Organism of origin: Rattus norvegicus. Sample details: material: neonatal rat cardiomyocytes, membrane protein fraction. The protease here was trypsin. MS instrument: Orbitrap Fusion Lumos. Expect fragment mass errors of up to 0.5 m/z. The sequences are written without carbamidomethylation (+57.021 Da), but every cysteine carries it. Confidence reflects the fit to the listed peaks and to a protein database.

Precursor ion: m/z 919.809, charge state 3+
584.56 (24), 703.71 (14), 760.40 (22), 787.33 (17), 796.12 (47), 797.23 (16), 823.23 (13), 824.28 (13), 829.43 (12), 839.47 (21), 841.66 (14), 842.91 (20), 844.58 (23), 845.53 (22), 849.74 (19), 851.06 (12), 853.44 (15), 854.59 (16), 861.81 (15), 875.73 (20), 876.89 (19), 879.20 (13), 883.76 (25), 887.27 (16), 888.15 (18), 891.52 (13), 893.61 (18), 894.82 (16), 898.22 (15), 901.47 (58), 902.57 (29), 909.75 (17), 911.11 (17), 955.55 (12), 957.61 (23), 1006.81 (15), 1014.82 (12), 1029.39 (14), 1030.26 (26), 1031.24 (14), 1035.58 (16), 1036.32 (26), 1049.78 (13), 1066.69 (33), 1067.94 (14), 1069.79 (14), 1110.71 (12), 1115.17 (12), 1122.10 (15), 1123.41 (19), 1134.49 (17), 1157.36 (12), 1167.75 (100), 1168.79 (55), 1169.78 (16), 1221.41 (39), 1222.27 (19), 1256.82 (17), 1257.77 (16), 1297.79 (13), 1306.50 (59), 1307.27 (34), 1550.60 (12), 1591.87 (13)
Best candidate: ASFKPAEDSCALELAPILDNQAVAVK
Confidence: 0.90
Theoretical neutral mass: 2756.4055 Da | Bond coverage: 6 of 25 | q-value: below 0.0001 | Protein's organism: Rattus norvegicus
Ion assignments: y11++ or b6-H2O 584.56 | b14++ 760.40 | b15++ 796.12 | b8-NH3 829.43 | y8 or b16++ 844.58 | y9 957.61 | y11 1167.75 | y11 isotope 1168.79 | b23++ 1221.41 | b24++ 1256.82 | b25++ 1306.50